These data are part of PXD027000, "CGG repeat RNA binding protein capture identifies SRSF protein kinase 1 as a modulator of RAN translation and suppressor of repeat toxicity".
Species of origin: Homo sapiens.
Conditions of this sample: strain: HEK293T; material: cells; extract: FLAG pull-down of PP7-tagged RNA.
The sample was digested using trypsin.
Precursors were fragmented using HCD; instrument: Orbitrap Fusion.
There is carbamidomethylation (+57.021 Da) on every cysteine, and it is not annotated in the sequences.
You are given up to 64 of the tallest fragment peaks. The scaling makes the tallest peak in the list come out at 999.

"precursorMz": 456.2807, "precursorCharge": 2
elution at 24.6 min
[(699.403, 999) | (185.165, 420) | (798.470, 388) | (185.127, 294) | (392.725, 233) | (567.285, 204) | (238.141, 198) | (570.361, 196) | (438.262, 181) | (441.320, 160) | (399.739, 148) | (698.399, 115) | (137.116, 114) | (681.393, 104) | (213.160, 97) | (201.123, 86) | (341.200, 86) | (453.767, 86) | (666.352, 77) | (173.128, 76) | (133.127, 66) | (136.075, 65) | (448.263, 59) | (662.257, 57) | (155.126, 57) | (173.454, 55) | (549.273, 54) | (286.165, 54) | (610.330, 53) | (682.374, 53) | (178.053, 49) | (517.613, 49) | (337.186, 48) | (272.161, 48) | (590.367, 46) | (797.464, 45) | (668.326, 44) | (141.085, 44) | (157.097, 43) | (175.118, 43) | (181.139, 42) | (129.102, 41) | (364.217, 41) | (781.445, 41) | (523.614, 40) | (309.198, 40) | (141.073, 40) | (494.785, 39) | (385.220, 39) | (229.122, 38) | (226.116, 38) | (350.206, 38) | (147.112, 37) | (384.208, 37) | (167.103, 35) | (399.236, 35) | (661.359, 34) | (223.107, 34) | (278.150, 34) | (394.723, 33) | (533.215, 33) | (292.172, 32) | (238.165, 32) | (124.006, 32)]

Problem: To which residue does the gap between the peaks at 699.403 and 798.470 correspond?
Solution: Between the peaks lies a gap of 99.067, matching valine (V), for which the residue mass is 99.068.

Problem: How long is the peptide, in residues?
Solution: Its length is 7 residues.

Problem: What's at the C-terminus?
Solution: Lysine (K).

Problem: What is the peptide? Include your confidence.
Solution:
1) IVEEQR[Label:13C(6)]K[Label:2H(4)] | confident, 98%

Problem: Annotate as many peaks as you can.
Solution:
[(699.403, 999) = y5 | (185.165, 420) = a2 | (798.470, 388) = y6 | (185.127, 294) = unassigned | (392.725, 233) = unassigned | (567.285, 204) = unassigned | (238.141, 198) = unassigned | (570.361, 196) = y4 | (438.262, 181) = unassigned | (441.320, 160) = y3 | (399.739, 148) = y6++ | (698.399, 115) = unassigned | (137.116, 114) = unassigned | (681.393, 104) = y5-H2O | (213.160, 97) = b2 | (201.123, 86) = unassigned | (341.200, 86) = y5-H2O++ | (453.767, 86) = unassigned | (666.352, 77) = unassigned | (173.128, 76) = unassigned | (133.127, 66) = y1-H2O | (136.075, 65) = unassigned | (448.263, 59) = unassigned | (662.257, 57) = unassigned | (155.126, 57) = unassigned | (173.454, 55) = unassigned | (549.273, 54) = internal EEQR[Label:13C(6)] | (286.165, 54) = unassigned | (610.330, 53) = unassigned | (682.374, 53) = y5-NH3 | (178.053, 49) = unassigned | (517.613, 49) = unassigned | (337.186, 48) = unassigned | (272.161, 48) = unassigned | (590.367, 46) = unassigned | (797.464, 45) = unassigned | (668.326, 44) = unassigned | (141.085, 44) = unassigned | (157.097, 43) = unassigned | (175.118, 43) = unassigned | (181.139, 42) = unassigned | (129.102, 41) = unassigned | (364.217, 41) = unassigned | (781.445, 41) = y6-NH3 | (523.614, 40) = unassigned | (309.198, 40) = unassigned | (141.073, 40) = unassigned | (494.785, 39) = unassigned | (385.220, 39) = unassigned | (229.122, 38) = unassigned | (226.116, 38) = unassigned | (350.206, 38) = y5++ | (147.112, 37) = unassigned | (384.208, 37) = unassigned | (167.103, 35) = unassigned | (399.236, 35) = unassigned | (661.359, 34) = unassigned | (223.107, 34) = unassigned | (278.150, 34) = unassigned | (394.723, 33) = unassigned | (533.215, 33) = unassigned | (292.172, 32) = unassigned | (238.165, 32) = unassigned | (124.006, 32) = unassigned]

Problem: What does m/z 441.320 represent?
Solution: The ion y3 gives the peak at m/z 441.320; it corresponds to the last 3 residues (QRK), charge 1+.

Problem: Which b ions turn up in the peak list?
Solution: b2.